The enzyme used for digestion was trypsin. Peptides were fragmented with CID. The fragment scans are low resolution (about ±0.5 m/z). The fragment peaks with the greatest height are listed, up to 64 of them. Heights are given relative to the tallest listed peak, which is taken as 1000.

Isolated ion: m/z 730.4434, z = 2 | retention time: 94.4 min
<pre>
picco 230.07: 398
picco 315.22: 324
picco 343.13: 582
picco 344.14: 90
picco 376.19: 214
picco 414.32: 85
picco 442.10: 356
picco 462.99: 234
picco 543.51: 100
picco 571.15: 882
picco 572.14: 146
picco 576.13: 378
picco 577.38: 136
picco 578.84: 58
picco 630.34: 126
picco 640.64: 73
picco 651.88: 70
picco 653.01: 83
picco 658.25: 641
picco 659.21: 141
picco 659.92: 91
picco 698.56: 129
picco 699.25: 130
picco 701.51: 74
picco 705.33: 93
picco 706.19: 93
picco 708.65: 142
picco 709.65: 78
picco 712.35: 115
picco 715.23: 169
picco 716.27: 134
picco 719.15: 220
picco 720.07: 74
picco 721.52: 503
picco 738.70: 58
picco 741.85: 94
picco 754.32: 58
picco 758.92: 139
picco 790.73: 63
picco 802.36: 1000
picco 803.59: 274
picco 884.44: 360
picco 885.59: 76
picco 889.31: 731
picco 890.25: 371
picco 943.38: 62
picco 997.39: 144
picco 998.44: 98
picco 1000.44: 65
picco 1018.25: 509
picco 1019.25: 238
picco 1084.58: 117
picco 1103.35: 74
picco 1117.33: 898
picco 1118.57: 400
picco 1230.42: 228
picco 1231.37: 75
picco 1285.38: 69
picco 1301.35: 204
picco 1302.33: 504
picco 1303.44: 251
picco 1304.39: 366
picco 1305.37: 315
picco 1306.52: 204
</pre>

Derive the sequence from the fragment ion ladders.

The precursor ion at m/z 730.4434 carries charge 2+, so its neutral mass is 1458.872 Da.

In the y series, reading runs from the C-terminus and begins at water plus a proton (19.018):
y1 376.19: +357.17 = K(+229.16)
y2 462.99: +86.80 = S
y3 576.13: +113.14 = L/I
y4 705.33: +129.20 = E
y5 802.36: +97.03 = P
y6 889.31: +86.95 = S
y7 1018.25: +128.94 = E
y8 1117.33: +99.08 = V
Beyond the last y ion, up to the whole peptide (MH+): 342.55 = L/I with the terminal +229.16

b ladder as read from the N-terminus, with a proton (1.007) as the base:
b1 343.13: +342.12 = L/I with the terminal +229.16
b2 442.10: +98.97 = V
b3 571.15: +129.05 = E
b4 658.25: +87.10 = S
b6 884.44: +226.19 = a mass that would fit E + P, or L/I + L/I
b7 997.39: +112.95 = L/I
b8 1084.58: +87.19 = S
What is left from the last b ion to MH+ less water: 357.29 = K(+229.16)

So the match is [+229.1629]-IVESPELSK[+229.1629], and its mass works out to 1458.870 Da. These steps cannot tell L from I.

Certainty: 99%
Peak assignments:
802.36	y5+
1117.33	y8+
571.15	b3+
889.31	y6+
658.25	b4+
343.13	b1+
1018.25	y7+
721.52	precursor-H2O++
576.13	y3+
890.25	y6+ M+1
884.44	b6+
442.10	b2+
315.22	a1+
1019.25	y7+ M+1
462.99	y2+
376.19	y1+
572.14	b3+ M+1
997.39	b7+
659.21	b4+ M+1
1084.58	b8+
998.44	b7+ M+1
705.33	y4+
414.32	a2+
885.59	b6+ M+1
1000.44	y7-H2O+